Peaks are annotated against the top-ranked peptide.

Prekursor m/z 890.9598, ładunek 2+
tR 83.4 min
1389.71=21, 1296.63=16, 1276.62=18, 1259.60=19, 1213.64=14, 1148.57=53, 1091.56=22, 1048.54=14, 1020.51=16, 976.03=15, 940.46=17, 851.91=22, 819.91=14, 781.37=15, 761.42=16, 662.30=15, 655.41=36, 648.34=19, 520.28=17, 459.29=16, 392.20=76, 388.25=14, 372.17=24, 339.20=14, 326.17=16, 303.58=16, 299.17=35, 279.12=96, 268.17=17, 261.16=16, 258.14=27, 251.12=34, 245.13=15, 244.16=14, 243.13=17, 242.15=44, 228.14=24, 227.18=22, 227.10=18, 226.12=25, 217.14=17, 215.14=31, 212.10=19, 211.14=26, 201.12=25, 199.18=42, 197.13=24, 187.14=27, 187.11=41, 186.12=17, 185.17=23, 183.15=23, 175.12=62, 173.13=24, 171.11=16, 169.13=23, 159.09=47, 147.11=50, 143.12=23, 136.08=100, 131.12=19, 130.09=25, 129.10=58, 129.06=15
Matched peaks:
129.10 y1-H2O
130.09 y1-NH3
147.11 y1
251.12 a2
258.14 y2-H2O
279.12 b2
299.17 int LQG
392.20 b3
520.28 y4
648.34 y5
761.42 y6
1020.51 b9
1091.56 y9
1148.57 y10
1259.60 y11-NH3
1276.62 y11
1389.71 y12
Putative peptide: MFLLQGAQMLQMLEK, probability 99%
Modified residues: none | Matched intensity: 34% | Bonds covered: 9 of 14 | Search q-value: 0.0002 | Precursor neutral mass: 1779.905 Da | Stretches of unproven order: M1-F2, A7-M9, M12-E14

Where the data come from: Organism of origin: Bos taurus. Experimental condition: strain: German Holstein; material: kidney cortex and medulla; medium: total mixed ration, 15% crude protein. The proteins had been digested by trypsin. Instrument of acquisition: Q Exactive HF.